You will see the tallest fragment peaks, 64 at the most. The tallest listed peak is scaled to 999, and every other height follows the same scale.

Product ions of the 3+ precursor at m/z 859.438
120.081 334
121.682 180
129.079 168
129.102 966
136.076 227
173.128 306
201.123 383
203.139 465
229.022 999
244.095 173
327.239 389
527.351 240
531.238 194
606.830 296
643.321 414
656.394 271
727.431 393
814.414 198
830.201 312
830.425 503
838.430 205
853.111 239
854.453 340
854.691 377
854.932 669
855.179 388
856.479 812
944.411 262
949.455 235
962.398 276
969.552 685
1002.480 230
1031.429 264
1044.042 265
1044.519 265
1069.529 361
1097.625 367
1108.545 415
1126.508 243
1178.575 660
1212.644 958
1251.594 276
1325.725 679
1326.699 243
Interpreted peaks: 203.139 = y2, 949.455 = y9, 1251.594 = y12, 327.239 = b3, 527.351 = b5, 656.394 = b6, 727.431 = b7, 856.479 = b8, 969.552 = b9, 1097.625 = b10, 1212.644 = b11, 606.830 = b11²⁺, 1325.725 = b12, 814.414 = b15²⁺, 1044.042 = b19²⁺, 1108.545 = b20²⁺, 1178.575 = b22-H2O²⁺, 173.128 = int SL-CO, 201.123 = int SL
Peptide matches: {"KVVSLEAELQDISSQESKDEASLA": "99%"}
Modifications: none
Formula: C108H182N28O44
Monoisotopic mass: 2575.2865 Da
Share of listed intensity explained: 48%
Bond coverage: 13 of 23
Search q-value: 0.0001
Source protein: Unconventional myosin-XVIIIa (MYO18A, Q92614)
Location: 1515-1538
Taxon: Homo sapiens
Order not fixed by the main ion series: K1-V3, S4-L5, S13-Q15, E16-D19, A21-S22, L23-A24

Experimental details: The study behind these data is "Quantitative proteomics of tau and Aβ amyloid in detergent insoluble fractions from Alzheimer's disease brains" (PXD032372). Taxonomy: Homo sapiens. Recorded for this sample: material: frontal cortex; clinical group: Alzheimer's disease. Protein cleavage by Lys-N. The instrument in this experiment was Orbitrap Eclipse; ions were fragmented by HCD.